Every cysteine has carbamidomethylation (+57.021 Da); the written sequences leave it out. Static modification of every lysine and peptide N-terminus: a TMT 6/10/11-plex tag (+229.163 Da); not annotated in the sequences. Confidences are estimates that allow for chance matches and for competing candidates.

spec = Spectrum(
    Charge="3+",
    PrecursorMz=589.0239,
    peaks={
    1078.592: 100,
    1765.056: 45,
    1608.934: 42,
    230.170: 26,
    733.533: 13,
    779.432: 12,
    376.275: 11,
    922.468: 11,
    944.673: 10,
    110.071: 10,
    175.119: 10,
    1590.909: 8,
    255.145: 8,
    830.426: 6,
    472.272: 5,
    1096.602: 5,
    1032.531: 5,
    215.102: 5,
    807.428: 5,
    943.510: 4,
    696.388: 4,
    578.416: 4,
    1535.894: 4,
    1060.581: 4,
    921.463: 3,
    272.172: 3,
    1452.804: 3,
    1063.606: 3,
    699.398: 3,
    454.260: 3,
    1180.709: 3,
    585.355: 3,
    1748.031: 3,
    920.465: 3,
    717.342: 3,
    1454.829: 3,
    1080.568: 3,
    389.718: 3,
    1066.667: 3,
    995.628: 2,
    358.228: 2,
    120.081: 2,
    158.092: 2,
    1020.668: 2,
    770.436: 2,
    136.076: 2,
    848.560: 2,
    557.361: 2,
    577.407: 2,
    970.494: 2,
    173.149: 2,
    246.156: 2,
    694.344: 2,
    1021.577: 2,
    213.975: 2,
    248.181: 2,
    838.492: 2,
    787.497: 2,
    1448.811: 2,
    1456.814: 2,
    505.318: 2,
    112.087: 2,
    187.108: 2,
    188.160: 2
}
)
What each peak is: 376.28 (y1), 733.53 (y2), 848.56 (y3), 995.63 (y4), 1066.67 (y5), 1180.71 (y6), 358.23 (b2), 472.27 (b3), 585.36 (b4), 699.40 (b5), 770.44 (b6), 1032.53 (b8), 454.26 (b3-18), 557.36 (a4), 1765.06 (p), 120.08 (imm F), 230.17 (intact tag)
Peptide: GANINAFDKK (confidence 90%)
Chemical formula: C71[13C]12H136N17[15N]3O21 | Explained intensity: 30% | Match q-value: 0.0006 | Neutral mass: 1764.050 Da | Order not shown by the fragments: G1-A2

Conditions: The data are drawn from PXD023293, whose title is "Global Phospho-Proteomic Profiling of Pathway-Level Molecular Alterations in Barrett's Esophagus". The origin of the sample is Homo sapiens. The digest was prepared with trypsin. Instrument | Q Exactive HF-X. Multiply charged fragments may be listed at their singly charged m/z, since the data were charge-deconvoluted.